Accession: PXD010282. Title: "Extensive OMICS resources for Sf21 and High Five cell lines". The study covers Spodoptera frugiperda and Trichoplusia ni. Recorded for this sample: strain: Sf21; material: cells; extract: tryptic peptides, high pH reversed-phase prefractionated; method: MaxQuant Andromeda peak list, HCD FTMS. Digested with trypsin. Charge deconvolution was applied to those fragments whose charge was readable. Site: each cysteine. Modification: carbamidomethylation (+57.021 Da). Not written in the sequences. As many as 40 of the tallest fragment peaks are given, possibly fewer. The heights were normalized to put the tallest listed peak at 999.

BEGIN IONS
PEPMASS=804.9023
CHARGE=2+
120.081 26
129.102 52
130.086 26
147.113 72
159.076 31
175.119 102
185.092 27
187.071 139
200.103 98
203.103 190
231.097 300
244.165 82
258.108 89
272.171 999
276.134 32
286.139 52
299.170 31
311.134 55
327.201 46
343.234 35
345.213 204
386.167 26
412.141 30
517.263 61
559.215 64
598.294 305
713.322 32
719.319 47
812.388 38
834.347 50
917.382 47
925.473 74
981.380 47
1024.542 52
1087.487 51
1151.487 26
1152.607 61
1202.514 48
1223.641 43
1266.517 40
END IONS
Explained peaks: 159.076 a2, 175.119 y1, 187.071 b2, 200.103 internal AQ, 258.108 b3, 272.171 y2, 299.170 internal AGAV, 386.167 b4, 598.294 y5, 713.322 y6, 812.388 y7, 925.473 y8, 1024.542 y9, 1152.607 y11, 1223.641 y12
Peptide call: GEAQAGAVIVDPNDPR - 99%
Modified residues: none
Molecular formula: C67H109N21O25
Precursor mass error: -0.2 ppm
Intensity explained: 55%
Backbone bonds with an ion: 11 of 15
Precursor neutral mass: 1607.790 Da
Peptide ends: one end was not made by the enzyme